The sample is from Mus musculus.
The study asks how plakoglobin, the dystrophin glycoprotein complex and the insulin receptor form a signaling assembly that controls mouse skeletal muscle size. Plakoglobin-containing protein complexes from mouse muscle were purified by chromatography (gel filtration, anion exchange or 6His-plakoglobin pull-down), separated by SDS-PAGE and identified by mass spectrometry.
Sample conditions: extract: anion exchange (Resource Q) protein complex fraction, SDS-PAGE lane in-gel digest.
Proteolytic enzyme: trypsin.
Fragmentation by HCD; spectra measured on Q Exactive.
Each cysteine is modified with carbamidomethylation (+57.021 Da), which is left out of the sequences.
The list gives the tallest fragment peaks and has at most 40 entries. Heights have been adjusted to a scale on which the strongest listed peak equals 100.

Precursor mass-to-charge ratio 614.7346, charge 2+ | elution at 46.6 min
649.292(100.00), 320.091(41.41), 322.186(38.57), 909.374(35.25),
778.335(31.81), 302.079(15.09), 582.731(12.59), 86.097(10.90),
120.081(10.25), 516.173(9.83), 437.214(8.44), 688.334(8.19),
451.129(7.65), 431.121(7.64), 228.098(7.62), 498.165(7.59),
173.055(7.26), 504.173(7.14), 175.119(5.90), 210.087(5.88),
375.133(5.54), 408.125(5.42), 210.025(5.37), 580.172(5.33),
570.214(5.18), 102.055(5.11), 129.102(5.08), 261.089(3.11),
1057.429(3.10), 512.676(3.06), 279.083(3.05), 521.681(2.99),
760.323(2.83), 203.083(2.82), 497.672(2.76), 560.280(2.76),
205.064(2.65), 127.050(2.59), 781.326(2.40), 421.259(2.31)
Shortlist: {"N(+0.98)GM(+15.99)MEPDDFR": "confident"}
PTMs: deamidation on N1 and oxidation on M3; Theoretical neutral mass: 1227.4536 Da; Mass error: +0.8 ppm; Matched intensity: 78%; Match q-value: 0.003; Source protein: Alpha-actinin-3 (Actn3, O88990); Location: 776-785; Organism: Mus musculus; Precursor neutral mass: 1227.455 Da
Ions assigned:
y1: 175.119
y2: 322.186
y3: 437.214
y5: 649.292
y6: 778.335
y7: 909.374
b2: 173.055
b3: 320.091
b4: 451.129
b5: 580.172
y6-H2O: 760.323
b3-H2O: 302.079
b5-CH4SO: 516.173
precursor-CH4SO^2: 582.731
GM(+15.99) internal: 205.064
ME internal: 261.089
M(+15.99)M internal: 279.083
M(+15.99)ME internal: 408.125
immonium E: 102.055
immonium F: 120.081